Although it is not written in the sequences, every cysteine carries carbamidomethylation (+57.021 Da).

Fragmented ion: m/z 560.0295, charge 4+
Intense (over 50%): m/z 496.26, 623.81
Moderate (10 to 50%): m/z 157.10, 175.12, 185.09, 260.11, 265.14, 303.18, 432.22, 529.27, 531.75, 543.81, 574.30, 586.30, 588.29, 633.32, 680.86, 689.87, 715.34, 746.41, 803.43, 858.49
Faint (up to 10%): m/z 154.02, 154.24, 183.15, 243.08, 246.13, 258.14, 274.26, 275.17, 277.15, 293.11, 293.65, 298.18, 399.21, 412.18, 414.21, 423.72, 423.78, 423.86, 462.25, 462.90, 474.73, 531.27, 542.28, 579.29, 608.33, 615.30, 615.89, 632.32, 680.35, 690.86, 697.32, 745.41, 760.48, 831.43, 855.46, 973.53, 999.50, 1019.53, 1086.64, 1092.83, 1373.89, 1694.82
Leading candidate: DDRIPVDHNLALYEGPEQR - high, 99%
Modified residues: none
Calculated monoisotopic mass: 2236.0873 Da
Share of listed intensity explained: 51%
Cleavages seen: 12 of 18
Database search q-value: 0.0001
Source protein: Electron transfer flavoprotein-ubiquinone oxidoreductase (Etf-QO, Q7JWF1)
Protein's organism: Drosophila melanogaster
Precursor neutral mass: 2236.089 Da
Peak annotations:
175.12  y1
265.14  y4++
277.15  LY internal
293.11  YE internal
293.65  y5++
303.18  y2
414.21  y3-H2O
432.22  y3
474.73  b8++
529.27  y4
531.27  y18++++
531.75  b9++
579.29  b5-H2O
586.30  y5
588.29  b10++
615.30  b11-NH3++
623.81  b11++
680.35  b12++
697.32  y6-H2O
715.34  y6
Probably mixed in: SPIYELGLGLHPHSR, charge 3, m/z 559.30; its peaks: b2 185.09, b3 298.18, y3 399.21, y4 496.26, y5 633.32, y7 803.43, y9 973.53

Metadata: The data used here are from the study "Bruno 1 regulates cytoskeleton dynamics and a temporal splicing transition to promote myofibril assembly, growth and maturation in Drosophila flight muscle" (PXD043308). Species of origin: Drosophila melanogaster. Sample details: material: flight muscle. Digestion enzyme: trypsin. Fragmentation by HCD; spectra measured on Q Exactive HF.